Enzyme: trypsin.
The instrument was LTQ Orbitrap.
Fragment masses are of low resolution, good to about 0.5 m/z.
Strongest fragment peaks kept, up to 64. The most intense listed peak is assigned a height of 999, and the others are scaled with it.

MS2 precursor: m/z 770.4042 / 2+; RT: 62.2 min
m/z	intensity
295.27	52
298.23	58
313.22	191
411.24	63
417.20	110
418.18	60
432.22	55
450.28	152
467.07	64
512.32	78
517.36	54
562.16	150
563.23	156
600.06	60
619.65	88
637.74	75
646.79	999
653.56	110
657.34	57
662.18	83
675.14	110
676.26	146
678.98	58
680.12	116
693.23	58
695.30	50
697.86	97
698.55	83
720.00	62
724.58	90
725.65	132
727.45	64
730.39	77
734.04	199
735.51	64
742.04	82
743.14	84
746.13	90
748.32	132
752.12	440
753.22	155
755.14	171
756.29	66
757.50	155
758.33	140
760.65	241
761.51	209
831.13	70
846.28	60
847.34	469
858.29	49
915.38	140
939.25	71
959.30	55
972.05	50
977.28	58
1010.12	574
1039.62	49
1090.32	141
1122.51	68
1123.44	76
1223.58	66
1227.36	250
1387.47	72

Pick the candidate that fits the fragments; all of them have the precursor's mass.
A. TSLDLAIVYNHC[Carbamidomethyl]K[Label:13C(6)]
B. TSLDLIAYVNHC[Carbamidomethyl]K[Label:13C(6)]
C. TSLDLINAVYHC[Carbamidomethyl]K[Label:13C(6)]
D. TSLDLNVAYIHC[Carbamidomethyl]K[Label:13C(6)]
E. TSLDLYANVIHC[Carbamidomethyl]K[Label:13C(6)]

It is E, TSLDLYANVIHC[Carbamidomethyl]K[Label:13C(6)].

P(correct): 99%
Annotation: 313.22 -> y2, 450.28 -> y3, 563.23 -> y4, 662.18 -> y5, 847.34 -> y7, 1010.12 -> y8, 1123.44 -> y9, 562.16 -> y9 2+, 619.65 -> y10 2+, 720.00 -> y12 2+, 417.20 -> b4, 693.23 -> b6, 977.28 -> b9, 1090.32 -> b10, 1227.36 -> b11, 1387.47 -> b12, 432.22 -> y3-H2O, 512.32 -> b5-H2O, 675.14 -> b6-H2O, 959.30 -> b9-H2O